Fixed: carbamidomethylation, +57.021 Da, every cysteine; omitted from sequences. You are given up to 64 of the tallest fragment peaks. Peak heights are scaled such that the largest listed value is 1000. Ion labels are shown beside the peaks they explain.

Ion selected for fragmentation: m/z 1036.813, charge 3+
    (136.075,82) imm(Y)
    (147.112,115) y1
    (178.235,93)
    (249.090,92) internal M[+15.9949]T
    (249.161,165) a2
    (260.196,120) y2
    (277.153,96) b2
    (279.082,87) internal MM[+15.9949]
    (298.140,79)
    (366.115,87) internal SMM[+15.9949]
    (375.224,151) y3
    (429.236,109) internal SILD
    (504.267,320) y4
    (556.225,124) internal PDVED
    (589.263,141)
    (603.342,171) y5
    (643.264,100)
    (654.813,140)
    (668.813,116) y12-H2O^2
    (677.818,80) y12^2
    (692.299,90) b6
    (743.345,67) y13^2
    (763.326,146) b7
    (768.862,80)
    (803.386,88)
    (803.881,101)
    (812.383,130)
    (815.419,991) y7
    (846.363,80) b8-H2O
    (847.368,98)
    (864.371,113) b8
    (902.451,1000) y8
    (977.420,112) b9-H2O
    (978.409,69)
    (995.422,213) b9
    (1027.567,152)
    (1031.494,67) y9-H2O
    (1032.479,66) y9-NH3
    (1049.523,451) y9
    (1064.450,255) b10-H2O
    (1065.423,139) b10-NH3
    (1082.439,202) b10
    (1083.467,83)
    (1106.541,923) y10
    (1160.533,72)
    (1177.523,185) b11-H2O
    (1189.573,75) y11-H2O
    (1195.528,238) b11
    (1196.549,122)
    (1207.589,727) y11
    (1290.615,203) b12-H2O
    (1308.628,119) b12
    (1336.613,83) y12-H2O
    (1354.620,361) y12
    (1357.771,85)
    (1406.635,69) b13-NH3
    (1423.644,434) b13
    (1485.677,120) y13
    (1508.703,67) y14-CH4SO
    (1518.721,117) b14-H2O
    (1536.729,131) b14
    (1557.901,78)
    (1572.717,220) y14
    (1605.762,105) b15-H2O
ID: YLGDQDATMSILDISMM[+15.9949]TGFSPDVEDLK 0.99
Mods: oxidation on M17
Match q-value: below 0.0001
Protein: Complement C3 (C3, Q2UVX4)
Protein's organism: Bos taurus
Measured neutral mass: 3107.417 Da
Order taken from the database: Y1-L2, G3-D6, P22-D23

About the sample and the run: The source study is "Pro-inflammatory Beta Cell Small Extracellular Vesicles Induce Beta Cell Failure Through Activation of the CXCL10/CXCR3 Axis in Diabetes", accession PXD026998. The sample was obtained from Mus musculus. Sample details: strain: MIN6; material: small extracellular vesicles from beta cells. The proteins were cleaved with trypsin. The mass spectrometer used was Orbitrap Fusion Lumos, with HCD as the fragmentation method.